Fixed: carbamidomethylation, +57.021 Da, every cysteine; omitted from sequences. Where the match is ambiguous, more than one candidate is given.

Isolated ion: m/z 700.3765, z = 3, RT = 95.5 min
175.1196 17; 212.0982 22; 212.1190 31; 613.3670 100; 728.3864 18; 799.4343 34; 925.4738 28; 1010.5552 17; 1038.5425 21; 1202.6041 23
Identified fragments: 175.1196 y(1) +R, 613.3670 y(5), 728.3864 y(6) +D, 799.4343 y(7) +A, 925.4738 b(9), 1038.5425 b(10) +L
Proposed peptides:
- SIDRPDLAGLYVADPEVLR [good]
Modified residues: none; Molecular formula: C93H151N25O30; Precursor error: +0.9 ppm; Measured neutral mass: 2098.108 Da; Stretches of unproven order: S1-G9, Y11-V12, P15-L18

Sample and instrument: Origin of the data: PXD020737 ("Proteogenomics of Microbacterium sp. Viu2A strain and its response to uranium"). The biological material was derived from Microbacterium sp. Recorded for this sample: strain: Viu2A. Enzyme used for proteolysis: trypsin. Recorded on Q Exactive HF.